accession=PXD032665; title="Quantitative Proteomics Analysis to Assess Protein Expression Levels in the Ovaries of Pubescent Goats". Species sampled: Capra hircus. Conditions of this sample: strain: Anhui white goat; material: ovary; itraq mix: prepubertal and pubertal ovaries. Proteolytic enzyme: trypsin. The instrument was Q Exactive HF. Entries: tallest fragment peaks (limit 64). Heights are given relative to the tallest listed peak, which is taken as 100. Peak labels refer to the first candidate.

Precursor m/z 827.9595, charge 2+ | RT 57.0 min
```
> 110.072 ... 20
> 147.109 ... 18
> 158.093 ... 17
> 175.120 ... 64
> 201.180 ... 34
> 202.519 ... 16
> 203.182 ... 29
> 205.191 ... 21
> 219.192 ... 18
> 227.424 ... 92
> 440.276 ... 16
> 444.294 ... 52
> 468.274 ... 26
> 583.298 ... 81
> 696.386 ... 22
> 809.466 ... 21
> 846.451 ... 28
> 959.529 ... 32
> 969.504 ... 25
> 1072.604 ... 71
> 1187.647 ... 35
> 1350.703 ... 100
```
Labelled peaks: 175.120 -> y1, 444.294 -> y4, 846.451 -> y7, 959.529 -> y8, 1072.604 -> y9, 1187.647 -> y10, 468.274 -> b1, 583.298 -> b2, 696.386 -> b3, 809.466 -> b4, 969.504 -> b5, 158.093 -> y1-NH3, 440.276 -> a1
Top candidate: [iTRAQ8plex]-YDLLC[Carbamidomethyl]LEGLVR
Est. probability: 0.99
Modifications: an iTRAQ 8-plex tag on the N-terminus and carbamidomethylation on C5
Theoretical neutral mass: 1653.9067 Da
Error: -1.4 ppm
Bonds covered: 7 of 10
Protein: Phenylalanine--tRNA ligase beta subunit (FARSB, A0A8C2NP68)
Neutral mass: 1653.904 Da
Residues the ladder does not order: L6-E7, G8-V10